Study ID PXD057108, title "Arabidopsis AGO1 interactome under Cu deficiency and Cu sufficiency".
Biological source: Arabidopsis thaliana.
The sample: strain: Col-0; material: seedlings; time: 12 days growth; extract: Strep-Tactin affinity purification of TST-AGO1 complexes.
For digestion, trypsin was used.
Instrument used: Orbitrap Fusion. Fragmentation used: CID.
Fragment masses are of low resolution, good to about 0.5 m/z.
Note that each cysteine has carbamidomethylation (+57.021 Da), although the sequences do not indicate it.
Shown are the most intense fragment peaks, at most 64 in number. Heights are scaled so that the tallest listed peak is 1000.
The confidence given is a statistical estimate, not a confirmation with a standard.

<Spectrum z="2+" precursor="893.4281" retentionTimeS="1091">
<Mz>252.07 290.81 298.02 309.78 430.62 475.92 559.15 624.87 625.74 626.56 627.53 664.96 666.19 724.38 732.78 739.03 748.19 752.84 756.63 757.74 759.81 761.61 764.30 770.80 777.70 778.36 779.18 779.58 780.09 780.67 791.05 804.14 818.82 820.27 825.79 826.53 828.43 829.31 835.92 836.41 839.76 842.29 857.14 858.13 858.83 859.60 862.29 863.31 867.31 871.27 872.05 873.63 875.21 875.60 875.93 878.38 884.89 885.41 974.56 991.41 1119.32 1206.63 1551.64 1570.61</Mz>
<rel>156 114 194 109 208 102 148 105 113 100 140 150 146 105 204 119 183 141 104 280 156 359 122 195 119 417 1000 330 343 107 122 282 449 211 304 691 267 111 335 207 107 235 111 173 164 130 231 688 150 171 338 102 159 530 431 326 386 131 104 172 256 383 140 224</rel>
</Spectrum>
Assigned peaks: {"b7-NH3": 778.36, "prec-H2O++": 884.89, "y11": 1206.63, "y8": 878.38, "y10": 1119.32, "y9": 991.41}
ID: KANEHSQLGQTSNSER (0.90)
Modified residues: none | Chemical formula: C70H116N26O29 | Monoisotopic mass: 1784.8402 Da | Error: +0.8 ppm | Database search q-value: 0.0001 | Neutral mass: 1784.842 Da